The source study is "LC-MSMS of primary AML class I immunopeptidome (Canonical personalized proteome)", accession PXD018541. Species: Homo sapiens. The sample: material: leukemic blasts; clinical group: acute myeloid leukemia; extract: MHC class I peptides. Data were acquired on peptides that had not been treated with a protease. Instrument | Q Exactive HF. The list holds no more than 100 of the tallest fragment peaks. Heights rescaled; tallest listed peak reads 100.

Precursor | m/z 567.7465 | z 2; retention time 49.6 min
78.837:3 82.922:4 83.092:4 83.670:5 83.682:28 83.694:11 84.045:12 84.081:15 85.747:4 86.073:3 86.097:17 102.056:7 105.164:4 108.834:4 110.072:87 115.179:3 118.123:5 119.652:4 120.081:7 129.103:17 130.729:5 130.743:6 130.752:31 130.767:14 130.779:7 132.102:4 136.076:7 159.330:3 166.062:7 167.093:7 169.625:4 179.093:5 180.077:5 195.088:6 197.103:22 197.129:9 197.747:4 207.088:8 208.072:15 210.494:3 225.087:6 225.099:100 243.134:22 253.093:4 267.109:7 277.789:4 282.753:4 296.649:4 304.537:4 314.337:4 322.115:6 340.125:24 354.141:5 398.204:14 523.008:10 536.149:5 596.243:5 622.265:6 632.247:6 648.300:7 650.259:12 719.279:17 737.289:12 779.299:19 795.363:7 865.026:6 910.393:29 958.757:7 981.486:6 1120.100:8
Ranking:
  SHDFYSHEL [confident, 99%]
Molecular formula: C51H67N13O17
Explained intensity: 57%
Protein: Mitogen-activated protein kinase kinase kinase 1 (MAP3K1, Q13233)
Protein's organism: Homo sapiens
Peak labels: 84.045 [E-H2O immonium], 86.097 [L/I immonium], 102.056 [E immonium], 110.072 [H immonium], 120.081 [F immonium], 132.102 [y1], 136.076 [Y immonium], 197.103 [a2], 207.088 [b2-H2O], 225.099 [b2], 243.134 [y2-H2O], 253.093 [internal HD], 267.109 [internal HE], 322.115 [b3-H2O], 340.125 [b3], 354.141 [internal SHE], 398.204 [y3], 622.265 [a5], 632.247 [b5-H2O], 648.300 [y5], 650.259 [b5], 719.279 [b6-H2O], 737.289 [b6], 795.363 [y6], 910.393 [y7]